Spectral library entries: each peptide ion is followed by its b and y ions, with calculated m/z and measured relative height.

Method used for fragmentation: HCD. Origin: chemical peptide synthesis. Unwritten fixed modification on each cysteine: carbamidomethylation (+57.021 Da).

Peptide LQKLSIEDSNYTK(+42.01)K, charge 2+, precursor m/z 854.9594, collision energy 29
147.113 100 y1
242.150 729 b2
317.218 290 y2
370.245 220 b3
418.266 220 y3
483.329 579 b4
570.361 140 b5
581.329 130 y4
683.445 90 b6
695.372 60 y5
734.388 759 y12^2
782.404 270 y6
798.417 50 y13^2
812.488 50 b7
897.431 260 y7
927.515 60 b8
1026.474 529 y8
1128.589 10 b10
1139.558 280 y9
1226.590 999 y10
1291.653 10 b11
1339.674 509 y11
1392.701 40 b12
1467.769 230 y12

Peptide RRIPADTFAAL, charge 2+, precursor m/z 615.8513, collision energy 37
132.102 90 y1
203.139 90 y2
297.695 20 b5^2
313.210 30 b2
355.209 999 b6^2
405.733 160 b7^2
426.294 20 b3
479.267 290 b8^2
514.785 350 b9^2
550.304 120 b10^2
709.410 50 b6
810.458 10 b7
957.526 20 b8
1028.564 20 b9

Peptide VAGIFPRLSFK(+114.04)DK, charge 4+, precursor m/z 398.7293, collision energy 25
147.113 40 y1
171.113 150 b2
228.134 30 b3
262.140 60 y2
341.218 20 b4
417.900 50 y9^3
455.594 10 y10^3
504.278 60 y3
552.812 609 y8^2
626.346 999 y9^2
651.346 10 y4
682.888 240 y10^2
711.399 270 y11^2

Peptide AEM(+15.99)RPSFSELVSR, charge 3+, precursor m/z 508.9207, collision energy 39
175.119 549 y1
201.087 230 b2
262.151 519 y2
301.142 20 b5^2
361.219 849 y3
474.303 999 y4
504.223 100 b4
511.269 40 y9^2
589.320 160 y10^2
603.346 470 y5
662.838 100 y11^2
688.308 110 b6
690.378 609 y6
727.359 70 y12^2
835.377 90 b7
837.446 110 y7
922.409 40 b8
924.479 110 y8
1021.531 380 y9
1051.451 90 b9

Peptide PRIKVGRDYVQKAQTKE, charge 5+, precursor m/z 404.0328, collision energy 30
127.584 23 b2^2
148.060 568 y1
248.174 409 b4^2
254.161 999 b2
276.155 227 y2
288.653 45 y5^2
297.708 227 b5^2
308.191 340 b8^3
352.701 91 y6^2
362.545 204 b9^3
367.245 91 b3
377.203 363 y3
395.568 204 b10^3
416.730 91 y7^2
438.254 318 b11^3
461.783 431 b8^2
466.264 136 y8^2
474.916 409 y12^3
495.340 431 b4
504.632 91 b13^3
505.262 182 y4
507.939 409 y13^3
543.314 500 b9^2
550.637 114 y14^3
576.299 318 y5
581.000 68 b15^3
592.849 795 b10^2
656.878 545 b11^2
704.394 114 y6

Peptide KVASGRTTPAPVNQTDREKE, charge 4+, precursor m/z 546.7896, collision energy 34
148.060 222 y1
228.171 71 b2
276.155 61 y2
281.153 101 y4^2
300.185 20 b6^2
356.205 30 b11^3
389.190 40 y6^2
401.233 81 b8^2
405.870 10 y10^3
427.242 10 b13^3
449.759 20 b9^2
453.220 50 y7^2
461.900 10 y12^3
485.277 999 b10^2
510.241 141 y8^2
529.265 40 y14^3
533.804 151 b11^2
561.299 61 y4
583.338 212 b12^2
600.306 50 y16^3
608.302 212 y10^2
629.317 71 y17^3
637.001 30 b18^3
640.359 91 b13^2
643.820 10 y11^2
652.996 585 y18^3
676.326 111 y5
679.699 40 b19^3
686.019 333 y19^3
692.347 50 y12^2
704.389 10 b14^2
777.374 202 y6
801.458 10 b8
905.432 121 y7
943.472 10 y17^2
954.998 20 b18^2
969.548 30 b10
1019.475 141 y8
1118.544 20 y9
1215.596 20 y10

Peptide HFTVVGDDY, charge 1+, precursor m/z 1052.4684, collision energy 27
182.081 10 y1
285.135 999 b2
297.108 40 y2
386.182 519 b3
412.135 20 y3
469.157 70 y4
485.251 739 b4
568.225 260 y5
584.319 849 b5
641.341 140 b6
667.293 60 y6
756.367 360 b7
768.341 150 y7
871.394 410 b8
915.409 50 y8

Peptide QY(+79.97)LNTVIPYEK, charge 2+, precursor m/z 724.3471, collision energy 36
147.113 130 y1
276.155 190 y2
372.096 130 b2
439.219 130 y3
485.180 60 b3
536.271 999 y4
599.223 20 b4
649.356 150 y5
748.424 30 y6
799.339 20 b6
849.472 30 y7
963.515 30 y8
1076.599 10 y9

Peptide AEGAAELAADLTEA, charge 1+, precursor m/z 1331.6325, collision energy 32
201.087 779 b2
258.108 829 b3
329.146 929 b4
400.183 859 b5
529.225 679 b6
642.309 999 b7
713.346 729 b8
784.384 200 b9
899.411 260 b10

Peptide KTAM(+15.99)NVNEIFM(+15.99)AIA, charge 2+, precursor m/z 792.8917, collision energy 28
203.139 120 y2
274.176 30 y3
301.187 20 b3
388.192 10 b7^2
421.212 50 y4
448.222 40 b4
452.713 150 b8^2
509.255 270 b9^2
562.265 30 b5
568.280 50 y5
582.790 500 b10^2
656.307 999 b11^2
661.334 150 b6
691.826 500 b12^2
748.368 60 b13^2
775.377 70 b7
904.419 250 b8
1017.503 599 b9
1164.572 250 b10
1311.607 70 b11
1382.644 100 b12

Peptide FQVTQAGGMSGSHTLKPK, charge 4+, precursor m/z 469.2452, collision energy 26
147.113 80 y1
244.166 240 y2
276.134 260 b2
362.531 60 y10^3
372.261 40 y3
375.203 170 b3
400.545 20 y12^3
424.224 50 y13^3
434.256 100 y8^2
476.250 120 b4
477.772 679 y9^2
485.345 10 y4
543.292 230 y10^2
571.803 400 y11^2
586.392 40 y5
600.314 999 y12^2
604.309 290 b5
635.832 450 y13^2
675.346 20 b6
723.451 20 y6
789.389 40 b8
867.505 50 y8
954.537 20 y9

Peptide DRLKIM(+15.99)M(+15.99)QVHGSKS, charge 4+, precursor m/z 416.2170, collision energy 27
106.050 714 y1
258.132 285 y5^2
313.703 143 b5^2
378.198 856 y4
385.219 143 b3
428.890 285 b10^3
445.213 143 y8^2
476.908 285 b12^3
513.314 428 b4
515.257 428 y5
518.731 285 y9^2
519.606 999 b13^3
524.768 285 b8^2
574.302 428 b9^2